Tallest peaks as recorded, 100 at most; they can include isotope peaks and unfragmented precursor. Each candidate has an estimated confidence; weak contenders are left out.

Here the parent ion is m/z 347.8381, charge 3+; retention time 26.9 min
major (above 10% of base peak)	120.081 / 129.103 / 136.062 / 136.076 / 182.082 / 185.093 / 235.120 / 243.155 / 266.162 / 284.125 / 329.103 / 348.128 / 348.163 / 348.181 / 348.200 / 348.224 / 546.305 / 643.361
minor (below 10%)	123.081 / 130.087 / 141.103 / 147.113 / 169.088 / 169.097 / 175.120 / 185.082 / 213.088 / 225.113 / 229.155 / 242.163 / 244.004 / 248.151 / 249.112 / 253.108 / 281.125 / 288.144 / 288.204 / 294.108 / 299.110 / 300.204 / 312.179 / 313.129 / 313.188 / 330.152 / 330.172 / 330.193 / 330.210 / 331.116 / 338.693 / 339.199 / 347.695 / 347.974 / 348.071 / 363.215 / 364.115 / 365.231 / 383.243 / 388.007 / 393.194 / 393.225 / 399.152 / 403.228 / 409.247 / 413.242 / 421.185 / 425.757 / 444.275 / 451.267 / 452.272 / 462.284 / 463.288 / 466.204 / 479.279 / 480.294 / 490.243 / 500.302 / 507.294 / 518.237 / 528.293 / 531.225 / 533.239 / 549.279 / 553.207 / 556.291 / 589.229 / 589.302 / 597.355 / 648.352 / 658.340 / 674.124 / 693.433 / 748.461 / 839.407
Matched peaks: 136.08 is immonium Y, 182.08 is y1, 185.09 is a2, 213.09 is b2, 284.13 is b3, 363.22 is int. PHK, 365.23 is int. HKV, 399.15 is b4, 409.25 is y3, 421.19 is int. ADPH, 462.28 is int. PHKV, 463.29 is int. PHKV M+1, 518.24 is int. PADPH, 528.29 is y4-H2O, 546.31 is y4, 643.36 is y5
Best hit: DPADPHKVY, probability 0.99
PTMs: none; Precursor error: -0.2 ppm; Cleavages seen: 6 of 8; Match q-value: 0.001; Protein: Interferon regulatory factor 7 (IRF7, Q92985); Protein's organism: Homo sapiens; Residues the ladder does not order: D1-P2, K7-V8

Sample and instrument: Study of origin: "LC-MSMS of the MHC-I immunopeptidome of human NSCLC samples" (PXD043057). Sampled organism(s): Homo sapiens. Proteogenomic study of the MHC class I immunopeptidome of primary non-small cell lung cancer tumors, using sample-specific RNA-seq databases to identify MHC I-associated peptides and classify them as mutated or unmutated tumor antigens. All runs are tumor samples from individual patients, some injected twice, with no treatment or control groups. The sample: material: lung tumor tissue; clinical group: non-small cell lung carcinoma; extract: MHC class I immunoprecipitation (W6/32), eluted peptides. Note that the peptides were measured with no protease digestion. Instrument used: orbitrap.